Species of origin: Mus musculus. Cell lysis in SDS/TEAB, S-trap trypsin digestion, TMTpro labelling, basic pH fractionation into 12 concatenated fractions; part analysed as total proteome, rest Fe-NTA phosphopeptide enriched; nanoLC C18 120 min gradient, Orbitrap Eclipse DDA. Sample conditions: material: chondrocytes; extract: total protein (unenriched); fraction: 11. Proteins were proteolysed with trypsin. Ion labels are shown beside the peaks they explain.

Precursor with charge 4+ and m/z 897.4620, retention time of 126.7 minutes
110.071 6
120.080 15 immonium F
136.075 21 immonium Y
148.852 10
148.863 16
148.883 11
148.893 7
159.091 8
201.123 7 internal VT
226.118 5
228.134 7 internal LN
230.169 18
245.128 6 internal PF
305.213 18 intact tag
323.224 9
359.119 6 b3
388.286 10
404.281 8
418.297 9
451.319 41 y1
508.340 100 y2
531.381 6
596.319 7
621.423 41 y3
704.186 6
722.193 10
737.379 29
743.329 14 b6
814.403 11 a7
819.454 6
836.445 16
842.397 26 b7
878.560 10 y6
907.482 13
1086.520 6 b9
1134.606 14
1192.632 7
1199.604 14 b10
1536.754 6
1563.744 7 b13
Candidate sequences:
- NEDIDRVPFLNSYIDGVTMEEATVSGILGK[TMTpro] | probable
Elemental formula: C151[13C]7H253N37[15N]2O53S | Monoisotopic mass: 3585.8197 Da | Precursor mass error: -0.2 ppm | Intensity explained: 60% | Protein: Zinc finger CCCH-type antiviral protein 1 (Zc3hav1, Q3UPF5) | Measured neutral mass: 3585.819 Da